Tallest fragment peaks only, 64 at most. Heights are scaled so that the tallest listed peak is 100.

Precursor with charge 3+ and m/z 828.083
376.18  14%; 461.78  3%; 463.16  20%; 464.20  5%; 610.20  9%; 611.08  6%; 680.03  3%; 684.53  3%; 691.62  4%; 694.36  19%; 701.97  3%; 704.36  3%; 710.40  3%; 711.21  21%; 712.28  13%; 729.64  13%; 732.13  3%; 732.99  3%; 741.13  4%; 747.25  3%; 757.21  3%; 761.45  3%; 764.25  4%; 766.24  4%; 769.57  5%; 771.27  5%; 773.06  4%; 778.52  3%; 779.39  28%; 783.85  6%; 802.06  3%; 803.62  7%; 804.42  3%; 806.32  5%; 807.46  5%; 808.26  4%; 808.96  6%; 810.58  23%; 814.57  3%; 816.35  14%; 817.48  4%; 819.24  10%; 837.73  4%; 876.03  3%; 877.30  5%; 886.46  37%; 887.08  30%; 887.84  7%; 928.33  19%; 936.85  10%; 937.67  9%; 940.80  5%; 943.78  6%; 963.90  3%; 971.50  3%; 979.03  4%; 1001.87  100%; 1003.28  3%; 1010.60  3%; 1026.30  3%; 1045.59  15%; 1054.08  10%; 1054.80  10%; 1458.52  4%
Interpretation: [TMT6plex]-LS[Phospho]IGQYDNDAASQVTFSK[TMT6plex] (leaning) or [TMT6plex]-LSIGQYDNDAAS[Phospho]QVTFSK[TMT6plex] (doubtful)
The doubt is over which residue is modified.
Protein match: Tensin-3 (Tns3, Q5SSZ5); Protein positions: 768-785; Taxon: Mus musculus; Measured neutral mass: 2481.227 Da
Peaks accounted for (top candidate):
376.18  14% [y1+]; 461.78  3% [?]; 463.16  20% [y2+]; 464.20  5% [y2+ isotope]; 610.20  9% [y3+]; 611.08  6% [?]; 680.03  3% [?]; 684.53  3% [?]; 691.62  4% [?]; 694.36  19% [?]; 701.97  3% [?]; 704.36  3% [?]; 710.40  3% [b5-H3PO4+]; 711.21  21% [y4+]; 712.28  13% [?]; 729.64  13% [b11++]; 732.13  3% [?]; 732.99  3% [?]; 741.13  4% [?]; 747.25  3% [?]; 757.21  3% [?]; 761.45  3% [?]; 764.25  4% [?]; 766.24  4% [?]; 769.57  5% [?]; 771.27  5% [?]; 773.06  4% [?]; 778.52  3% [?]; 779.39  28% [?]; 783.85  6% [?]; 802.06  3% [?]; 803.62  7% [?]; 804.42  3% [?]; 806.32  5% [?]; 807.46  5% [?]; 808.26  4% [?]; 808.96  6% [?]; 810.58  23% [y5+]; 814.57  3% [?]; 816.35  14% [?]; 817.48  4% [?]; 819.24  10% [?]; 837.73  4% [?]; 876.03  3% [?]; 877.30  5% [?]; 886.46  37% [b14++]; 887.08  30% [?]; 887.84  7% [?]; 928.33  19% [b15-H2O++ or b15-NH3++]; 936.85  10% [b15++]; 937.67  9% [?]; 940.80  5% [?]; 943.78  6% [?]; 963.90  3% [?]; 971.50  3% [b6+]; 979.03  4% [?]; 1001.87  100% [b16-H2O++]; 1003.28  3% [?]; 1010.60  3% [?]; 1026.30  3% [?]; 1045.59  15% [?]; 1054.08  10% [b17++]; 1054.80  10% [?]; 1458.52  4% [?]

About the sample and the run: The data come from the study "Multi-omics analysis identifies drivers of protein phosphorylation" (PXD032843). The sample was prepared from Mus musculus. Recorded for this sample: strain: Collaborative Cross strains (mixed in multiplex); material: liver; treatment: fasted 6 hours; extract: Fe-NTA phosphopeptide enrichment; multiplexed samples: male and female mice of 58 Collaborative Cross strains plus pooled reference. Proteins were subjected to digestion with trypsin. Frag. method: CID. Expect fragment mass errors of up to 0.5 m/z.